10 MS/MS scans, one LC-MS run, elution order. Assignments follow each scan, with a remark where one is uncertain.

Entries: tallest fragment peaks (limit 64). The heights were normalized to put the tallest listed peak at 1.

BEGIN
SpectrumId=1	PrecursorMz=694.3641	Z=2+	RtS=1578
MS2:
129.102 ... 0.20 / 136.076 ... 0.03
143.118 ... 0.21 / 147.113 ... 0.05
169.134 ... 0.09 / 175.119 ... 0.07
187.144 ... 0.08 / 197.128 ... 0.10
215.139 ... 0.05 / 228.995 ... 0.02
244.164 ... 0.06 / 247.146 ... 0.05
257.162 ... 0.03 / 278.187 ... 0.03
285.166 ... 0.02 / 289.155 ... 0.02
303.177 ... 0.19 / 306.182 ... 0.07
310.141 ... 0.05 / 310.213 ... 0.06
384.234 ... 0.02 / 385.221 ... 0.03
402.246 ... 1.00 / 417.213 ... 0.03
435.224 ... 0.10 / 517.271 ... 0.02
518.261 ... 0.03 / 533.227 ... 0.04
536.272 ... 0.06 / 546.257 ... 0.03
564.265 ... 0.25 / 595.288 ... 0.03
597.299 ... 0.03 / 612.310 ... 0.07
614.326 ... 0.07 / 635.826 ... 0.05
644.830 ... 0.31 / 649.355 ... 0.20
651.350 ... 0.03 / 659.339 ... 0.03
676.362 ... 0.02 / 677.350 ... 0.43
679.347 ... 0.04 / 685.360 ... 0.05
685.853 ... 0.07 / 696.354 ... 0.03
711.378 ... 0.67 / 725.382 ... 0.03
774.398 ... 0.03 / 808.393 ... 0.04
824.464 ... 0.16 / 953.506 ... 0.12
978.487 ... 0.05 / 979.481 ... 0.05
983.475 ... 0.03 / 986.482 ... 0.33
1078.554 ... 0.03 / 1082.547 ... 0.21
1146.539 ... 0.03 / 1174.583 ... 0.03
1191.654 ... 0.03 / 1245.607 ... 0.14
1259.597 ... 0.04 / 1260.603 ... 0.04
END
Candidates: unknown

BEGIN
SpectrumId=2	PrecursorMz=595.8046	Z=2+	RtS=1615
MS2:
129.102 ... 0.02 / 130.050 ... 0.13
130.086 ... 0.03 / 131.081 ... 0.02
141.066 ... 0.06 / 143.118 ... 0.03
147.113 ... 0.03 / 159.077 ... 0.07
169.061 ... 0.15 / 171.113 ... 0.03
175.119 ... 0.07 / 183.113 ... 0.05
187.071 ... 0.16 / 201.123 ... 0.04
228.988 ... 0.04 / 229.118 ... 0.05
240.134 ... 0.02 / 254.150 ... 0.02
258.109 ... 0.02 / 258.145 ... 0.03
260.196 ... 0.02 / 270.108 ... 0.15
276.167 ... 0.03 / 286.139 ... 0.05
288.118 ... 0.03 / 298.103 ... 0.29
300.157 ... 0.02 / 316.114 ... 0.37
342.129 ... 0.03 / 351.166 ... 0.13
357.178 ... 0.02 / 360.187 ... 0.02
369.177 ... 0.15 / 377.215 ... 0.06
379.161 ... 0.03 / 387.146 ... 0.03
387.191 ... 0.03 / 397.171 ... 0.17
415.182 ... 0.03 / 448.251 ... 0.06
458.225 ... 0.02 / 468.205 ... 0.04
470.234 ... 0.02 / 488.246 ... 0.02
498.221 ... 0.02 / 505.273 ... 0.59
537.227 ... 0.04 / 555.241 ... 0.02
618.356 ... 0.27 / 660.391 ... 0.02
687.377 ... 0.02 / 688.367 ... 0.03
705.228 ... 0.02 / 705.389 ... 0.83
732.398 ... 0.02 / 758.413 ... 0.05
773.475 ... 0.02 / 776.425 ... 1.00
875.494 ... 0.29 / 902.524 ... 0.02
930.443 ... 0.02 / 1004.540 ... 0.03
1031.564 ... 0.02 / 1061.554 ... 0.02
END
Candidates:
* EEKGELTQTR | 0.70
Fragment matches:
* 175.119 = y1
* 276.167 = y2
* 505.273 = y4
* 618.356 = y5
* 1061.554 = y9
* 387.191 = b3
* 458.225 = b8(2+)
* 488.246 = y4-NH3
* 369.177 = b3-H2O
* 555.241 = b5-H2O

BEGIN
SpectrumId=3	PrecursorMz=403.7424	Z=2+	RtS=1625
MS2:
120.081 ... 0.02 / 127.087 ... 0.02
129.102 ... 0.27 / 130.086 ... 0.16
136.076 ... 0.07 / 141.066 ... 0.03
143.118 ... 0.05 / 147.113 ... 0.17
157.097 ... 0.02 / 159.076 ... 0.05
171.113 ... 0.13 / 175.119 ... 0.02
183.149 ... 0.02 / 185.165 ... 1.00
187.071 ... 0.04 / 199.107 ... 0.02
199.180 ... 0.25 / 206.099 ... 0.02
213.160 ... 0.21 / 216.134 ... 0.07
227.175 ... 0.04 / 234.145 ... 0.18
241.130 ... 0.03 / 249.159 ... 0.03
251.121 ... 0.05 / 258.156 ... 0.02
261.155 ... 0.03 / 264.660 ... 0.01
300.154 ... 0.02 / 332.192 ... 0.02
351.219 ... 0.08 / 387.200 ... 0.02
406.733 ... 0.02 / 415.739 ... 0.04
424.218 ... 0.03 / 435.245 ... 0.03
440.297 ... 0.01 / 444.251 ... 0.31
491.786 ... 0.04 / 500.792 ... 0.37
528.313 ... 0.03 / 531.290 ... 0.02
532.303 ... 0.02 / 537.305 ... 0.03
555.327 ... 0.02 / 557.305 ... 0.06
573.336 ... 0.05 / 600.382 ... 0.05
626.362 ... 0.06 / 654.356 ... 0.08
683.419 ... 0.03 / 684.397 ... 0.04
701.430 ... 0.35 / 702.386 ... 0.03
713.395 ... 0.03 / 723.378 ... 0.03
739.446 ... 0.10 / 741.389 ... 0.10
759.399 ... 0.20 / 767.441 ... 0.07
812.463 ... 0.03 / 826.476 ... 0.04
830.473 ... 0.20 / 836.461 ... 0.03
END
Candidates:
* GVIIYNK | 0.75
Fragment matches:
* 147.113 = y1
* 261.155 = y2
* 424.218 = y3
* 537.305 = y4
* 157.097 = b2
* 130.086 = y1-NH3
* 528.313 = b5-H2O
* 129.102 = a2
* 136.076 = immonium Y

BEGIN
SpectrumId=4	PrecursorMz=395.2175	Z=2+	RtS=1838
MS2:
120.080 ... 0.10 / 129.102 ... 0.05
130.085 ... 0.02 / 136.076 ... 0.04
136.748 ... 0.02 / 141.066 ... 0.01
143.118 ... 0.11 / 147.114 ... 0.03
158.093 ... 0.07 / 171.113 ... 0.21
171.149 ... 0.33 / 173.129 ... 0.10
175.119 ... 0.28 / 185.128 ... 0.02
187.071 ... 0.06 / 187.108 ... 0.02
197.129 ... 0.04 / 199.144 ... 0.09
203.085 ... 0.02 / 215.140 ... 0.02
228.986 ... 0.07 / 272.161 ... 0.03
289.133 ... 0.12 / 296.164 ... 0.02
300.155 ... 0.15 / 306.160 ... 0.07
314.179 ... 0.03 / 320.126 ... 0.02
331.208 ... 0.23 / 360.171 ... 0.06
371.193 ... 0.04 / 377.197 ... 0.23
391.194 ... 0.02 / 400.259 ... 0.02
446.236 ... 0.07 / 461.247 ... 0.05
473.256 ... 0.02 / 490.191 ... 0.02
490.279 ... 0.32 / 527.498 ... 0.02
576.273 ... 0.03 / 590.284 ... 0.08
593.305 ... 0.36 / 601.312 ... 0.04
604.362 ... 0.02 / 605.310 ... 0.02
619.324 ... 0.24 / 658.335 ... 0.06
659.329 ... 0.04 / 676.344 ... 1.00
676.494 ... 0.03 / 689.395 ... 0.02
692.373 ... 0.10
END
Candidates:
* LGELAMR | 0.98
PTMs: none; Theoretical neutral mass: 788.4215 Da; Error: -1.3 ppm
Fragment matches:
* 175.119 = y1
* 306.160 = y2
* 377.197 = y3
* 490.279 = y4
* 619.324 = y5
* 676.344 = y6
* 171.113 = b2
* 300.155 = b3
* 158.093 = y1-NH3
* 289.133 = y2-NH3
* 360.171 = y3-NH3
* 473.256 = y4-NH3
* 601.312 = y5-H2O
* 658.335 = y6-H2O
* 143.118 = a2
* 272.161 = a3
* 185.128 = internal LA
* 187.071 = internal GE
* 203.085 = internal AM
* 371.193 = internal GELA

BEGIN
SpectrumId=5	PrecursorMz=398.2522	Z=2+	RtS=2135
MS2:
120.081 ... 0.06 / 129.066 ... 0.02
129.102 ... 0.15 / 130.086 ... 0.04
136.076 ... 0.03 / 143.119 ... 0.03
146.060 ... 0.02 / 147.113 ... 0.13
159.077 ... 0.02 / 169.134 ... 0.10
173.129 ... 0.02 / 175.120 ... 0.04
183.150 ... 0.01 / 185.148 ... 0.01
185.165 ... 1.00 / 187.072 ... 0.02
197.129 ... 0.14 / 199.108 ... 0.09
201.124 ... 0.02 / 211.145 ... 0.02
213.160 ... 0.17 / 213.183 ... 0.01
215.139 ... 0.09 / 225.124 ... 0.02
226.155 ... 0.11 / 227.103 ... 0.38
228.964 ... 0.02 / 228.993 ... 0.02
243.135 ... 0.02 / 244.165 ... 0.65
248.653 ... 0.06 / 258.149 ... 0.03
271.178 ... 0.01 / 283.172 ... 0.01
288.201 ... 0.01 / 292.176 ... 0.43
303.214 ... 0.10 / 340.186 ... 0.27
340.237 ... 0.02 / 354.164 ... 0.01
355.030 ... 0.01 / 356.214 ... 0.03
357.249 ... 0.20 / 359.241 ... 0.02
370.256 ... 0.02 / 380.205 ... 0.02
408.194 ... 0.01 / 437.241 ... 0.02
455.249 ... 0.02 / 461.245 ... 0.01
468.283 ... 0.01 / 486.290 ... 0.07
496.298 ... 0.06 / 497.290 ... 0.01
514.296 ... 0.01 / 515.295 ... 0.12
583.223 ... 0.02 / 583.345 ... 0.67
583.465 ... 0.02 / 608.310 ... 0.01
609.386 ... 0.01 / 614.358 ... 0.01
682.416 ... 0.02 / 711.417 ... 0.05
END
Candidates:
* LVPELPK | 0.95
PTMs: none; Theoretical neutral mass: 794.4902 Da; Error: -0.4 ppm
Fragment matches:
* 147.113 = y1
* 244.165 = y2
* 357.249 = y3
* 486.290 = y4
* 583.345 = y5
* 292.176 = y5(2+)
* 682.416 = y6
* 213.160 = b2
* 129.102 = y1-H2O
* 130.086 = y1-NH3
* 226.155 = y2-H2O
* 468.283 = y4-H2O
* 283.172 = y5-H2O(2+)
* 185.165 = a2
* 169.134 = internal VP-CO
* 183.150 = internal LP-CO
* 197.129 = internal VP
* 199.108 = internal PE-CO
* 211.145 = internal LP
* 215.139 = internal EL-CO
* 225.124 = internal EL-H2O
* 227.103 = internal PE
* 243.135 = internal EL
* 340.186 = internal PEL
* 437.241 = internal PELP

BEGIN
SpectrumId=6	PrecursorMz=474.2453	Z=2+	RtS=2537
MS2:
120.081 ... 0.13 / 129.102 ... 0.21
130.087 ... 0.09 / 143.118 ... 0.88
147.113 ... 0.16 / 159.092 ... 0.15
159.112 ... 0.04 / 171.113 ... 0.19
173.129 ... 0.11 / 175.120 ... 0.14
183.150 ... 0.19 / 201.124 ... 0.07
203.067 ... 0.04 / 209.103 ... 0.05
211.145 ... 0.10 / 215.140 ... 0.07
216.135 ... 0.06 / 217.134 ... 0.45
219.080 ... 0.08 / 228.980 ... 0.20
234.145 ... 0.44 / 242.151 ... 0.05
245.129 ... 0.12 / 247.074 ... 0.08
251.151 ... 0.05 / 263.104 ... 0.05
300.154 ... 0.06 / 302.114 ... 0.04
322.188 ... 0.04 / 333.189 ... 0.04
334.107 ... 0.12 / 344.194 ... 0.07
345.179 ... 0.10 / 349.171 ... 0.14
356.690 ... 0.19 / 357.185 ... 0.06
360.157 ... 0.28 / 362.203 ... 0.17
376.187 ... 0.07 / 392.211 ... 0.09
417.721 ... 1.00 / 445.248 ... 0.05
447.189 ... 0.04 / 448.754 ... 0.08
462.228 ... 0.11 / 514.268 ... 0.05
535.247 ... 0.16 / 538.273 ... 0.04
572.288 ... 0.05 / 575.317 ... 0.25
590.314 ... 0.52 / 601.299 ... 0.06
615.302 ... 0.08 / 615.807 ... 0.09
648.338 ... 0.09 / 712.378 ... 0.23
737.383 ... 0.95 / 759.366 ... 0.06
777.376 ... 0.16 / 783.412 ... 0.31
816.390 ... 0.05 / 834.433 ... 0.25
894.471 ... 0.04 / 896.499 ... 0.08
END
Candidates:
* GIEIWDSK | 0.95
PTMs: none; Theoretical neutral mass: 946.4760 Da; Error: +0.1 ppm
Fragment matches:
* 147.113 = y1
* 234.145 = y2
* 349.171 = y3
* 535.247 = y4
* 648.338 = y5
* 777.376 = y6
* 171.113 = b2
* 300.154 = b3
* 129.102 = y1-H2O
* 130.087 = y1-NH3
* 216.135 = y2-H2O
* 759.366 = y6-H2O
* 143.118 = a2
* 159.092 = immonium W

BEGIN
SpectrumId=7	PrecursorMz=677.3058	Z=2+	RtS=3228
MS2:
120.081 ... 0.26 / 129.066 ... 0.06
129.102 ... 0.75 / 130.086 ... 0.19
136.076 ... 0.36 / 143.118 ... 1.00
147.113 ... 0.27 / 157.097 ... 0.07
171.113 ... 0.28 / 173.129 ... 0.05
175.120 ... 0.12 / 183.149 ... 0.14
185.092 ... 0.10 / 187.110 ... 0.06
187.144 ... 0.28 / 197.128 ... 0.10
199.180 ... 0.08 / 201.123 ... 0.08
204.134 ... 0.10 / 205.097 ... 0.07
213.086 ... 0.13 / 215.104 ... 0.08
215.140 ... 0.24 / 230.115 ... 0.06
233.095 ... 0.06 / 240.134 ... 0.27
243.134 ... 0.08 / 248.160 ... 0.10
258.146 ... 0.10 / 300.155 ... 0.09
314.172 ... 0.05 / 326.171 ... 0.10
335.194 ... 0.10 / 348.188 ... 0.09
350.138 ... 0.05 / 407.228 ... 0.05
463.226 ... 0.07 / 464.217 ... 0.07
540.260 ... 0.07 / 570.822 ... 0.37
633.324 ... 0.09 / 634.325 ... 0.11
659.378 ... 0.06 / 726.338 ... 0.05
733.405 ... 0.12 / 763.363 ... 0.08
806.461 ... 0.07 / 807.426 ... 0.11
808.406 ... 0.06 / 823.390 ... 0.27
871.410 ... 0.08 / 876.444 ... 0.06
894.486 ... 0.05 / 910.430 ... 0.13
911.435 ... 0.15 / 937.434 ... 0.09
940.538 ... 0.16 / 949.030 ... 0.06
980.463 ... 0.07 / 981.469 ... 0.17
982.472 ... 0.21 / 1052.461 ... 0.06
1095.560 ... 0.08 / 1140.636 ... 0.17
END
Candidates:
* FGPDNPWYMAR | 0.90
PTMs: none; Theoretical neutral mass: 1352.5972 Da; Error: -0.1 ppm
Fragment matches:
* 175.120 = y1
* 540.260 = y4
* 726.338 = y5
* 823.390 = y6
* 937.434 = y7
* 1052.461 = y8
* 205.097 = b2
* 120.081 = immonium F
* 136.076 = immonium Y

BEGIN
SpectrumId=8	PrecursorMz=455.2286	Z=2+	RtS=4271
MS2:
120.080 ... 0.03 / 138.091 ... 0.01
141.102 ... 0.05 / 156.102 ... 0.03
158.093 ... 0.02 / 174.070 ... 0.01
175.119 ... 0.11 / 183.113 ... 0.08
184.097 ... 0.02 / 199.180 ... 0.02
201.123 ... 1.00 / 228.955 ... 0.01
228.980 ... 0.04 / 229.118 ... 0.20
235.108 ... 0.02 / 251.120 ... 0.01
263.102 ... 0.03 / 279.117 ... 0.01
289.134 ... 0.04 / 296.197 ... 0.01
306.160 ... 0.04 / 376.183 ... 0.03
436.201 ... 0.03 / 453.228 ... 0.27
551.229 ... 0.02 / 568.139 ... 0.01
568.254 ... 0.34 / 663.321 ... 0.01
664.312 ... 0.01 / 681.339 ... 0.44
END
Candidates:
* DLLDFMR | 0.90
PTMs: none; Theoretical neutral mass: 908.4426 Da; Error: +0.1 ppm
Fragment matches:
* 175.119 = y1
* 306.160 = y2
* 453.228 = y3
* 568.254 = y4
* 681.339 = y5
* 229.118 = b2
* 158.093 = y1-NH3
* 289.134 = y2-NH3
* 436.201 = y3-NH3
* 551.229 = y4-NH3
* 663.321 = y5-H2O
* 664.312 = y5-NH3
* 201.123 = a2
* 235.108 = internal DF-CO
* 251.120 = internal FM-CO
* 263.102 = internal DF
* 279.117 = internal FM
* 120.080 = immonium F

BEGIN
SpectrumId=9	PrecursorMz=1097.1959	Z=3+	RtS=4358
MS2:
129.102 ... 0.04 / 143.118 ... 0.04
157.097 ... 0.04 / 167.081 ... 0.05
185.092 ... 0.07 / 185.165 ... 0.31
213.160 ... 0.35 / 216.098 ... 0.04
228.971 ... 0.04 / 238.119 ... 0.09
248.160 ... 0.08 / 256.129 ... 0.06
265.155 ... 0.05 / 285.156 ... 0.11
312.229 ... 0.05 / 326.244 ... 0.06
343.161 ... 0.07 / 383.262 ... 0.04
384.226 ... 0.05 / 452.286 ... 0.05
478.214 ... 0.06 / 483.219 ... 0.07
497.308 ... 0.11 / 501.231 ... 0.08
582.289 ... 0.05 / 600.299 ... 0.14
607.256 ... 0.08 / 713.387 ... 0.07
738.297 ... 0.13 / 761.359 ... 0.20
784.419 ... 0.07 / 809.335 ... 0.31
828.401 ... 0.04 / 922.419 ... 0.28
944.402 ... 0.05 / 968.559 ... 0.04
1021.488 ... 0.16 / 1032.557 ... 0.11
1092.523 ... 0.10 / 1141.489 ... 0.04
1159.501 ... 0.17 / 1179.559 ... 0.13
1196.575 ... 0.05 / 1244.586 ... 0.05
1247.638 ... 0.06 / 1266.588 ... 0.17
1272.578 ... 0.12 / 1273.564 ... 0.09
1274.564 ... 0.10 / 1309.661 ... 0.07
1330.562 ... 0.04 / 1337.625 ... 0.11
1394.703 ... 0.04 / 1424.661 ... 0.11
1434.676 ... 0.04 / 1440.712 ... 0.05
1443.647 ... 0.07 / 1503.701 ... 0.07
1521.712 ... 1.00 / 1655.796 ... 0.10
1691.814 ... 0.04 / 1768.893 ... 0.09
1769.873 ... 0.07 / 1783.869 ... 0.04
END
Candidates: no confident match

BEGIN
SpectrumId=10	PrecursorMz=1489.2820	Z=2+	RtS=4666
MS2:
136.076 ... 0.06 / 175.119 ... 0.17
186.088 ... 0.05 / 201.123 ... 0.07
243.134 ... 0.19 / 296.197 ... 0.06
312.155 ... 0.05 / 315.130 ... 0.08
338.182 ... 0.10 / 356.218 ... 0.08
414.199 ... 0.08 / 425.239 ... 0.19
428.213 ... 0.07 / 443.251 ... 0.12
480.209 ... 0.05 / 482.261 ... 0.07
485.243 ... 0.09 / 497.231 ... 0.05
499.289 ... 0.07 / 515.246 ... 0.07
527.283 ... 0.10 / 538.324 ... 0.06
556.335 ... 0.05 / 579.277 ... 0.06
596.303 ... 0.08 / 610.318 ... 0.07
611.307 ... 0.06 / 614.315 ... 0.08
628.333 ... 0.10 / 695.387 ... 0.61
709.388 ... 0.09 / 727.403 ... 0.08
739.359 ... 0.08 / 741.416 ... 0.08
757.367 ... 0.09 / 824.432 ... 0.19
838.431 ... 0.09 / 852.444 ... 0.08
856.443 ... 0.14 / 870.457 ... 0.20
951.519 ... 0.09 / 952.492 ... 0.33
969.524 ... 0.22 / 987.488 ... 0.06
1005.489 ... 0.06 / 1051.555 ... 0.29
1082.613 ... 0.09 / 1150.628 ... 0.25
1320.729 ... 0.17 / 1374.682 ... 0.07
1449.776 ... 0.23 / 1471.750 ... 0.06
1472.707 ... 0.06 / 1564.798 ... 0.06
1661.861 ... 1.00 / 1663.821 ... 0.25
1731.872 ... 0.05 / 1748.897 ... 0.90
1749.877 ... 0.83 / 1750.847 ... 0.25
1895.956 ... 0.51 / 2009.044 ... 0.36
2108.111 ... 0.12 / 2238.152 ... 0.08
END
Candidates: no confident match

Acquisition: Recorded for this sample: organism: Metallosphaera javensis; material: whole cells; treatment: none (host monoculture). The proteins had been digested by trypsin. The mass spectrometer used was Orbitrap Exploris 480, with HCD as the fragmentation method.